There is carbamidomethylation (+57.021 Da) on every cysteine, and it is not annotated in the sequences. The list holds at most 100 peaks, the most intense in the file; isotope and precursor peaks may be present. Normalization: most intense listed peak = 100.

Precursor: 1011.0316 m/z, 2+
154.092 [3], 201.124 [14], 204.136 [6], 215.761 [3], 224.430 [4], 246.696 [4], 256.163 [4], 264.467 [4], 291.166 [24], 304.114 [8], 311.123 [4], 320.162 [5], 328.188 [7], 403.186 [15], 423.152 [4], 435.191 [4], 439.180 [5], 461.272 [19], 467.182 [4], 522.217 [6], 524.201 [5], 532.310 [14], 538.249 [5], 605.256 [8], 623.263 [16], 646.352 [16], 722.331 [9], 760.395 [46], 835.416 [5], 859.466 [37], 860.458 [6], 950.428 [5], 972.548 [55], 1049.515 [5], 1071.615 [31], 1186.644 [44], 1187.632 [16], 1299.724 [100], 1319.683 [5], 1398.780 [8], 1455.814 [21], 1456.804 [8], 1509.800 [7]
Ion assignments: 204.136 y2; 291.166 y3; 461.272 y5; 532.310 y6; 646.352 y7; 760.395 y8; 859.466 y9; 972.548 y10; 1071.615 y11; 1186.644 y12; 1299.724 y13; 1398.780 y14; 1455.814 y15; 201.124 b2; 403.186 b4; 623.263 b6; 722.331 b7; 835.416 b8; 1049.515 b10; 605.256 b6-H2O; 304.114 int. TSD; 320.162 int. YGV; 328.188 int. VLD; 423.152 int. SDYG; 435.191 int. DYGV
Matches:
1) VTSDYGVLDVLVNNAGISGK (confident)
Formula: C88H145N23O31
Calculated monoisotopic mass: 2020.0477 Da
Error: +0.5 ppm
Share of listed intensity explained: 84%
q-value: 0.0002
Order not shown by the fragments: V1-T2, S3-D4, G16-I17, G19-K20

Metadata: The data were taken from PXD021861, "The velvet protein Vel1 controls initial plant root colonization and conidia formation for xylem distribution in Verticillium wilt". Sample origin: Verticillium dahliae JR2. Recorded for this sample: strain: JR2; material: mycelium; medium: potato dextrose medium; time: 72 h growth; extract: GFP-Trap affinity pull-down. Proteins were subjected to digestion with trypsin. The spectra were recorded on Q Exactive HF. Multiply charged fragments may be listed at their singly charged m/z, since the data were charge-deconvoluted.